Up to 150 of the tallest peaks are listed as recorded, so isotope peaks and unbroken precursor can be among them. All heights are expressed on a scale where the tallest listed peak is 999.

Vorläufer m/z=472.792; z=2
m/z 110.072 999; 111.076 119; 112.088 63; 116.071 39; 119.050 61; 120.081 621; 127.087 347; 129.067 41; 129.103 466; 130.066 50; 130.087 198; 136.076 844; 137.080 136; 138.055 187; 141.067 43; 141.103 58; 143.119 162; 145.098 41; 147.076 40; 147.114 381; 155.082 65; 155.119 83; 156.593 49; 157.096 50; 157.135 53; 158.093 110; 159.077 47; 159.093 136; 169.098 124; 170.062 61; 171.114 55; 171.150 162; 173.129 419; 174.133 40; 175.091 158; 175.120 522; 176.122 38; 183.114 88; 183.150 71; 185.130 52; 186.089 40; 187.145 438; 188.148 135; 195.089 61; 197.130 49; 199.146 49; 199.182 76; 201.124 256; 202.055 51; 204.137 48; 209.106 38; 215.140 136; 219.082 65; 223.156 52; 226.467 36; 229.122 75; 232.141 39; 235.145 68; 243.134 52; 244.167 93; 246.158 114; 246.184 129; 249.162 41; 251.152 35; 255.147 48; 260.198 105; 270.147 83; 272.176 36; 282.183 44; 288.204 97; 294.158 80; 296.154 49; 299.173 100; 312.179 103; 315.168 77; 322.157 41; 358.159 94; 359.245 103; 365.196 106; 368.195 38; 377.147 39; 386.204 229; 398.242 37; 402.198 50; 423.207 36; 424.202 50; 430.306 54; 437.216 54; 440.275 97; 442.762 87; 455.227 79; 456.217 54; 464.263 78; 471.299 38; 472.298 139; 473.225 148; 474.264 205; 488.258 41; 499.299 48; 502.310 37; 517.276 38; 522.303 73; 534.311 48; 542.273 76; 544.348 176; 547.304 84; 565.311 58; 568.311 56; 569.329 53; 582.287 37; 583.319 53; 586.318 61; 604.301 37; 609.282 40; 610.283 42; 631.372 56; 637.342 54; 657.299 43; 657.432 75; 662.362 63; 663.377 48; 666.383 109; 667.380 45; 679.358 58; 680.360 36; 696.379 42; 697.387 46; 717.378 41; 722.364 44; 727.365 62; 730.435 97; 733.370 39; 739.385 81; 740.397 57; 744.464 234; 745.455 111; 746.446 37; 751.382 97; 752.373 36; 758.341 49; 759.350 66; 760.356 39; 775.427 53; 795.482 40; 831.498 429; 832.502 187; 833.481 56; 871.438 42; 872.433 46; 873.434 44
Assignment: ISSINAIVK
Reliability: 99%
Mods: none
Calculated mass: 943.5702 Da
Matched intensity: 24%
Measured neutral mass: 943.569 Da
Residues whose order the peaks leave open: none
Peak assignments: 129.103 -> y1-H2O, 130.087 -> y1-NH3, 147.114 -> y1, 173.129 -> a2, 174.133 -> a2 isotope, 183.114 -> b2-H2O, 201.124 -> b2, 246.184 -> y2, 270.147 -> b3-H2O, 299.173 -> int(INA), 315.168 -> int(SIN), 386.204 -> int(SINA), 398.242 -> int(NAIV), 402.198 -> int(SSIN), 430.306 -> y4, 544.348 -> y5, 568.311 -> b6-H2O, 586.318 -> b6, 657.432 -> y6, 744.464 -> y7, 831.498 -> y8, 832.502 -> y8 isotope

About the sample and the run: Enzymatic digestion was performed using trypsin. Which fragmentation method? HCD.